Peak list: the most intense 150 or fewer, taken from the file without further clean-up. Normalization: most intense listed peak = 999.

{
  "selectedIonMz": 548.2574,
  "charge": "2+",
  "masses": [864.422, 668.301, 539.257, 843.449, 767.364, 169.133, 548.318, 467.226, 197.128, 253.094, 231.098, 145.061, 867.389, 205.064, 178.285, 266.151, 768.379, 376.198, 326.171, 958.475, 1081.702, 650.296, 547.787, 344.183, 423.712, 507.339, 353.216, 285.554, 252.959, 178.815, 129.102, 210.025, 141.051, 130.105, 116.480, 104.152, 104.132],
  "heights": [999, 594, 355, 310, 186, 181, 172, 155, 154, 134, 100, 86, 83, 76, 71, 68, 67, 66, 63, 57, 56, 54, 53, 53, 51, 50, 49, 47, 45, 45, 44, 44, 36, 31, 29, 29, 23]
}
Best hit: SGSPVEYSGGR
P(correct): 0.99
Modifications: none | Cleavages seen: 6 of 10 | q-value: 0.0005 | Protein: Protein disulfide-isomerase (Pdi, P54399) | Taxon: Drosophila melanogaster | Order not shown by the fragments: S1-G2, S8-R11
Fragment matches: y4 (376.198), y5 (539.257), y6 (668.301), y7 (767.364), y8 (864.422), b2 (145.061), y6-H2O (650.296), y8-H2O++ (423.712), y9-H2O++ (467.226), int(PV-CO) (169.133), int(PV) (197.128), int(PVE) (326.171)

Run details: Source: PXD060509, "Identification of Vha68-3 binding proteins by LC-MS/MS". Sample source (organism): Drosophila melanogaster. Experimental condition: strain: S2 cell line; material: cells; extract: anti-HA immunoprecipitate, in-gel digest. The peptides result from digestion with trypsin. The experiment used Orbitrap Fusion Lumos as its mass spectrometer. Fragments with a clear isotope pattern were recalculated as singly charged ions.